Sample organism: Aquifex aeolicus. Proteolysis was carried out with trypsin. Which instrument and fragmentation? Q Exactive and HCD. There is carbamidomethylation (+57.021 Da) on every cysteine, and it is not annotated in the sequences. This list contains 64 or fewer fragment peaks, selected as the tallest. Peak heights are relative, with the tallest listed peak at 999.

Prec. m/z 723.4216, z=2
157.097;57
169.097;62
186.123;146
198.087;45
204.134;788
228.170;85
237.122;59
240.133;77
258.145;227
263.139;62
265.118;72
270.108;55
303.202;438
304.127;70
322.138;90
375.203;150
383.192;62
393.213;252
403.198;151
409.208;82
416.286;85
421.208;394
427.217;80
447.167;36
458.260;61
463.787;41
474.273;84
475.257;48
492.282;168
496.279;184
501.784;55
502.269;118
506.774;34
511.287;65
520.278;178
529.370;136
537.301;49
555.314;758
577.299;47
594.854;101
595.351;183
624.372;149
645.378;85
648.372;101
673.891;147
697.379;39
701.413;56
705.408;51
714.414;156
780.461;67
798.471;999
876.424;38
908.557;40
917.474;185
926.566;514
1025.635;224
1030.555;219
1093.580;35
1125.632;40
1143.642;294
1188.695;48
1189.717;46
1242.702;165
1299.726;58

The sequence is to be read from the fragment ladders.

The precursor, m/z 723.4216 with charge state 2+, has neutral mass 1444.829 Da.

y series, read from the C-terminus, beginning at water plus a proton (19.018):
y2 204.134: +185.116 = a gap that could be G + K
y3 303.202: +99.068 = V
y4 416.286: +113.084 = L/I
y5 529.370: +113.084 = L/I
y7 701.413: +172.043 = a gap that could be D + G
y8 798.471: +97.058 = P
y9 926.566: +128.095 = K
y10 1025.635: +99.069 = V
y11 1188.695: +163.060 = Y
How far from the last y ion to MH+? 257.14 = a gap that could be E + K, or R + T

Starting from a proton (1.007), the b series reads from the N-terminus:
b? 157.097: +156.090 = a gap that could be R, or G + V
b? 258.145: +101.048 = T
b? 421.208: +163.063 = Y
b? 520.278: +99.070 = V
b? 648.372: +128.094 = K
b? 917.474: +269.102 = unidentified residues
b? 1030.555: +113.081 = L/I
b? 1143.642: +113.087 = L/I
b? 1242.702: +99.060 = V
b? 1299.726: +57.024 = G
Delta (MH+ - H2O - last b): 128.10 = K

Combined: [156.090 Da]TYVKP[172.043 Da]LLVGK. These steps give only the mass of each gap. L = Leu or Ile.

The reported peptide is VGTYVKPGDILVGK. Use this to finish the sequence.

- VG: calculated 156.090, observed 156.090
- GD: calculated 172.048, observed 172.043
The whole peptide comes to 1444.829 Da, against 1444.829 measured.

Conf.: very strong
Matched peaks: b2 157.097, y2-H2O 186.123, y2 204.134, VK internal 228.170, TY-CO internal 237.122, b3-H2O 240.133, b3 258.145, YV internal 263.139, TY internal 265.118, PGD internal 270.108, y3 303.202, GTY-H2O internal 304.127, GTY internal 322.138, PGDI internal 383.192, b8-NH3²⁺ 393.213, b4-H2O 403.198, y4 416.286, b4 421.208, y9²⁺ 463.787, a5 492.282, PGDIL internal 496.279, b5-H2O 502.269, b10-H2O²⁺ 506.774, b5 520.278, y5 529.370, y11²⁺ 594.854, y12²⁺ 645.378, b6 648.372, y13²⁺ 673.891, y7 701.413, prec-H2O²⁺ 714.414, y8-H2O 780.461, y8 798.471, y9-H2O 908.557, b9 917.474, y9 926.566, y10 1025.635, b10 1030.555, b11-H2O 1125.632, b11 1143.642, y11 1188.695, b12 1242.702, b13 1299.726